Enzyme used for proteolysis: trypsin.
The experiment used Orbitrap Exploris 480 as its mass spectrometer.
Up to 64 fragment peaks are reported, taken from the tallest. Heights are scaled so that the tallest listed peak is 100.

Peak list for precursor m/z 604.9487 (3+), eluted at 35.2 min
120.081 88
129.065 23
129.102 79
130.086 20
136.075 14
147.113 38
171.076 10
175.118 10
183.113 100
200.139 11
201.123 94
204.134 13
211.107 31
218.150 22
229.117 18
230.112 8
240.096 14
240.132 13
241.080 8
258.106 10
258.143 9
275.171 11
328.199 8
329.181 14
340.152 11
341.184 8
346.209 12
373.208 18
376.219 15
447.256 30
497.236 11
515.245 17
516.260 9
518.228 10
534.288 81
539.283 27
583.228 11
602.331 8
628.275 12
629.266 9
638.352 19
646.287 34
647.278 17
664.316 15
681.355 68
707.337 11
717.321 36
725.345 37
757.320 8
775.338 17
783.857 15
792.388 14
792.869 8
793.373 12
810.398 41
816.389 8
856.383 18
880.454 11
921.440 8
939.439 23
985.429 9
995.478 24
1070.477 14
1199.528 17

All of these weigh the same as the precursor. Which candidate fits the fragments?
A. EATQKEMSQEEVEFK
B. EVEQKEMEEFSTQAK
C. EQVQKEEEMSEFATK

Best fit: B
Looking at matched b and y ions, we get 4 for A, 14 for B and 2 for C.

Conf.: firm, 99%
Labelled peaks: 147.113 [y1] | 218.150 [y2] | 346.209 [y3] | 447.256 [y4] | 534.288 [y5] | 681.355 [y6] | 341.184 [y6++] | 810.398 [y7] | 939.439 [y8] | 1070.477 [y9] | 1199.528 [y10] | 664.316 [y11++] | 792.869 [y13++] | 229.117 [b2] | 129.102 [y1-H2O] | 130.086 [y1-NH3] | 200.139 [y2-H2O] | 328.199 [y3-H2O] | 329.181 [y3-NH3] | 792.388 [y7-H2O] | 793.373 [y7-NH3] | 921.440 [y8-H2O] | 783.857 [y13-H2O++] | 211.107 [b2-H2O] | 340.152 [b3-H2O] | 725.345 [b6-H2O] | 856.383 [b7-H2O] | 985.429 [b8-H2O] | 201.123 [a2] | 230.112 [internal TQ] | 240.096 [internal EQ-H2O] | 258.106 [internal EQ] | 518.228 [internal KEME] | 120.081 [immonium F]
Probably mixed in: KEADAMAVDGGQVYTAGK, 3+, precursor 604.29. Ions: 204.134 [y2] | 258.143 [b2] | 275.171 [y3] | 376.219 [y4] | 515.245 [b5] | 539.283 [y5] | 638.352 [y6] | 646.287 [b6] | 717.321 [b7] | 816.389 [b8] | 880.454 [y9] | 995.478 [y10]